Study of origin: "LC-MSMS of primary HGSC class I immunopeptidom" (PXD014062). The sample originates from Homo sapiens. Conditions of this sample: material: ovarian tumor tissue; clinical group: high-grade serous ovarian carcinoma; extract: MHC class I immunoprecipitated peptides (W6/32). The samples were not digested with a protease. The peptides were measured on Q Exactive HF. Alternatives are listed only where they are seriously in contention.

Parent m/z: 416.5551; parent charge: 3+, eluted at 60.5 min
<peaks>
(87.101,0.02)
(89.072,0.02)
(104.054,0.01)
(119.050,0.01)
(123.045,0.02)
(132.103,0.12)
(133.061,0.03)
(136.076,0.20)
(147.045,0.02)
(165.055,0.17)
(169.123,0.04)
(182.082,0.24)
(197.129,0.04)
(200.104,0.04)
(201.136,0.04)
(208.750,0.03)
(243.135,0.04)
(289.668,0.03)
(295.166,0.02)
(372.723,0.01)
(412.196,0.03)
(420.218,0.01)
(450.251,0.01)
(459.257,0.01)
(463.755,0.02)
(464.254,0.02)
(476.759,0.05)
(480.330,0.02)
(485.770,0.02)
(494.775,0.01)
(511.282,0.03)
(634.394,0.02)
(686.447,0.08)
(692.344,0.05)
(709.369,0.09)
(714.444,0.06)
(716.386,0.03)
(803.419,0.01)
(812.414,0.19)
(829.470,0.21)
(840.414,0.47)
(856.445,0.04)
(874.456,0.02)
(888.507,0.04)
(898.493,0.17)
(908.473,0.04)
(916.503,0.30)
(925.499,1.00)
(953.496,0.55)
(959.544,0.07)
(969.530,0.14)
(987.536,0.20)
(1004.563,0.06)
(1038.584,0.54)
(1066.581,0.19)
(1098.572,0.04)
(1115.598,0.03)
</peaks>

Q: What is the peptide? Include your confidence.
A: RQHRMMILY (0.99)

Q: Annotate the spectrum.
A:
925.499	a7
953.496	b7
1038.584	a8
840.414	b6
182.082	y1
136.076	imm. Y
812.414	a6
1066.581	b8
709.369	b5
692.344	b5-17
289.668	b4^2
412.196	b6-17^2
295.166	y2
104.054	imm. M
Likely co-fragmented peptide: LPRLPHDSAQL (3+), giving y1 132.103, b4 480.330, b6 714.444, b7 829.470, b8 916.503, b9 987.536, b10 1115.598